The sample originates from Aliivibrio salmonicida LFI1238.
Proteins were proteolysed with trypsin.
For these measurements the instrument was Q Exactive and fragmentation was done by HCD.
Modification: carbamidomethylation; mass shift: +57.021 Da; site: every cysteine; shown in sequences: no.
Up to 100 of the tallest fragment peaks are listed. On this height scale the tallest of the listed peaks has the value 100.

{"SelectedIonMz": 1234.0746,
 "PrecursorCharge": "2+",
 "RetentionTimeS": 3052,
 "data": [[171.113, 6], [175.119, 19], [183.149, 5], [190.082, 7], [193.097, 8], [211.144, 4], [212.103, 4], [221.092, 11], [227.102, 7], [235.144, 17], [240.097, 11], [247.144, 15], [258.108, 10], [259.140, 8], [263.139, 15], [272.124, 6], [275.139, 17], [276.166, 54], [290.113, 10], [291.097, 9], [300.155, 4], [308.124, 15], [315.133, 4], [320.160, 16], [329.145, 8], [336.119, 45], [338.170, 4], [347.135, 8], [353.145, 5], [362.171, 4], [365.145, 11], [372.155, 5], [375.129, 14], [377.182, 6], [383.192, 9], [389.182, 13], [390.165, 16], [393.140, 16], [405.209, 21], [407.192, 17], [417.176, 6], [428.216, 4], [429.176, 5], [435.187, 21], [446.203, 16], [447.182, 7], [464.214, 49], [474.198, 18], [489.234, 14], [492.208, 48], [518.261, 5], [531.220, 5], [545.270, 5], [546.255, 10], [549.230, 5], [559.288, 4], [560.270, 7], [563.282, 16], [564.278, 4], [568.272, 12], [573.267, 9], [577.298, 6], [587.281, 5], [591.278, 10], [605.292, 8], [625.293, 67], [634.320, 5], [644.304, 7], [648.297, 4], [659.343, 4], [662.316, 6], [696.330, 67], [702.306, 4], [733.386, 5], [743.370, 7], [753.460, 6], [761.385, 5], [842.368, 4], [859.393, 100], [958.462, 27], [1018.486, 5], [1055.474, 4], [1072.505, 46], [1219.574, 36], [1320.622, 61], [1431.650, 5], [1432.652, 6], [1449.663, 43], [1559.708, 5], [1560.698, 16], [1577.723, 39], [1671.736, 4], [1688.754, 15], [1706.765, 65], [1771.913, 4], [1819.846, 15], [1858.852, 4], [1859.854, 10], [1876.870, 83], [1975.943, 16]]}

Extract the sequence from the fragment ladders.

The precursor, m/z 1234.0746 with charge state 2+, has neutral mass 2466.135 Da.

Take water plus a proton (19.018) as the start and read the y series from the C-terminus:
y1 175.119: +156.101 = R
y2 276.166: +101.047 = T
y3 405.209: +129.043 = E
y4 568.272: +163.063 = Y
y5 625.293: +57.021 = G
y6 696.330: +71.037 = A
y7 859.393: +163.063 = Y
y8 958.462: +99.069 = V
y9 1072.505: +114.043 = N
y10 1219.574: +147.069 = F
y11 1320.622: +101.048 = T
y12 1449.663: +129.041 = E
y13 1577.723: +128.060 = Q
y14 1706.765: +129.042 = E
y15 1819.846: +113.081 = L/I
y16 1876.870: +57.024 = G
y17 1975.943: +99.073 = V
Remainder from the last y ion to MH+: 491.20 = an open gap

b-ion series, N-terminus onward, starting at 1.007 (a proton):
b(n) 272.124: +271.117 = a gap (could be D + R, in either order)
b(n) 329.145: +57.021 = G
b(n) 492.208: +163.063 = Y
b(n) 591.278: +99.070 = V
b(n) 648.297: +57.019 = G
b(n) 761.385: +113.088 = L/I
b(n) 1018.486: +257.101 = a gap (could be A + W, or C(+57.02) + P, or E + Q, in either order)

From these steps alone: [271.117]GYVGLEQETFNVYAGYETR. I and L are not distinguished.

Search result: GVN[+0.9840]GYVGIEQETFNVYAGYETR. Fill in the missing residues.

271.117 = GVN[+0.9840] (calculated 271.117)
The peptide's calculated mass is 2466.134 Da.

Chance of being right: 0.95
Peaks accounted for: 171.113: internal GI, 175.119: y1, 193.097: internal GY-CO, 221.092: internal GY, 235.144: internal YV-CO, 240.097: internal EQ-H2O, 258.108: internal EQ, 259.140: y2-NH3, 263.139: internal YV, 272.124: b3, 276.166: y2, 300.155: internal GIE, 320.160: internal GYV, 329.145: b4, 336.119: internal N[+0.9840]GY, 377.182: internal NVY, 405.209: y3, 428.216: internal GIEQ, 435.187: internal VN[+0.9840]GY, 464.214: a5, 474.198: b5-H2O, 492.208: b5, 563.282: a6, 568.272: y4, 573.267: b6-H2O, 591.278: b6, 625.293: y5, 648.297: b7, 696.330: y6, 733.386: a8, 743.370: b8-H2O, 761.385: b8, 842.368: y7-NH3, 859.393: y7, 958.462: y8, 1018.486: b10, 1055.474: y9-NH3, 1072.505: y9, 1219.574: y10, 1320.622: y11, 1431.650: y12-H2O, 1432.652: y12-H2O iso1, 1449.663: y12, 1559.708: y13-H2O, 1560.698: y13-NH3, 1577.723: y13, 1688.754: y14-H2O, 1706.765: y14, 1819.846: y15, 1858.852: y16-H2O, 1859.854: y16-NH3, 1876.870: y16, 1975.943: y17